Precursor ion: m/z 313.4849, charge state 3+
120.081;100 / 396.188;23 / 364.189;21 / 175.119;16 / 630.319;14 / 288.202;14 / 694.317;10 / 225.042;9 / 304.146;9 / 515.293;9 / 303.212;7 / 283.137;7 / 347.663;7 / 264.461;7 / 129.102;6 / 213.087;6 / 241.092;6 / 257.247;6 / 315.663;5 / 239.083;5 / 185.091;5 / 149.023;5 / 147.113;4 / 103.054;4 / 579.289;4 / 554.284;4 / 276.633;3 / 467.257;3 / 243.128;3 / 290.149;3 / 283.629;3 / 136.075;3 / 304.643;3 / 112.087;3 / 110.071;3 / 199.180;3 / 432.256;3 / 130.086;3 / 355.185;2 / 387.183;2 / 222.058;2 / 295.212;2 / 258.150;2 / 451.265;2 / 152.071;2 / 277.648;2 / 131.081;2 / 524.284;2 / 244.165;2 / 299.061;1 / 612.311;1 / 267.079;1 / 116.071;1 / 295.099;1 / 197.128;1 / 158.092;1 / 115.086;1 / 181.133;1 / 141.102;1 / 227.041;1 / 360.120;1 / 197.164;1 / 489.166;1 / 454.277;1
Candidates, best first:
1. FPDM[Oxidation]EKR - 0.99
Chemical formula: C40H63N11O13S
Monoisotopic mass: 937.4328 Da
Precursor error: +0.1 ppm
Intensity explained: 64%
Backbone bonds with an ion: 6 of 6
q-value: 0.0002
Precursor neutral mass: 937.433 Da
Marked peaks:
120.081;100 [imm. F] / 396.188;23 [y6(2+)] / 364.189;21 [y6-64(2+)] / 175.119;16 [y1] / 630.319;14 [y5-64] / 288.202;14 [?] / 694.317;10 [y5] / 225.042;9 [?] / 304.146;9 [?] / 515.293;9 [y4-64] / 303.212;7 [y2] / 283.137;7 [?] / 347.663;7 [y5(2+)] / 264.461;7 [y6(3+)] / 129.102;6 [?] / 213.087;6 [PD internal] / 241.092;6 [?] / 257.247;6 [?] / 315.663;5 [y5-64(2+)] / 239.083;5 [?] / 185.091;5 [PD-28 internal] / 149.023;5 [?] / 147.113;4 [?] / 103.054;4 [?] / 579.289;4 [y4] / 554.284;4 [?] / 276.633;3 [?] / 467.257;3 [?] / 243.128;3 [?] / 290.149;3 [y4(2+)] / 283.629;3 [?] / 136.075;3 [?] / 304.643;3 [?] / 112.087;3 [imm. R-17] / 110.071;3 [?] / 199.180;3 [?] / 432.256;3 [y3] / 130.086;3 [?] / 355.185;2 [?] / 387.183;2 [y6-18(2+)] / 222.058;2 [?] / 295.212;2 [?] / 258.150;2 [y4-64(2+)] / 451.265;2 [?] / 152.071;2 [?] / 277.648;2 [?] / 131.081;2 [?] / 524.284;2 [?] / 244.165;2 [?] / 299.061;1 [?] / 612.311;1 [?] / 267.079;1 [?] / 116.071;1 [?] / 295.099;1 [?] / 197.128;1 [?] / 158.092;1 [y1-17] / 115.086;1 [?] / 181.133;1 [?] / 141.102;1 [?] / 227.041;1 [?] / 360.120;1 [PDM[Oxidation] internal] / 197.164;1 [?] / 489.166;1 [PDM[Oxidation]E internal] / 454.277;1 [?]

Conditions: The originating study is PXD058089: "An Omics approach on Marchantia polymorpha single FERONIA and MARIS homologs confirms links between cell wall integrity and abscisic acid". Biological source: Marchantia polymorpha. Recorded for this sample: run type: fraction series; material: thallus with rhizoids; pooled conditions: Tak-1, Tak-2, Mpfer-1, Mpmri-1; extract: strong cation exchange fractionation; fraction: SCX fraction 8. The proteins were cleaved with trypsin. Recorded with HCD fragmentation (instrument: Q Exactive Plus).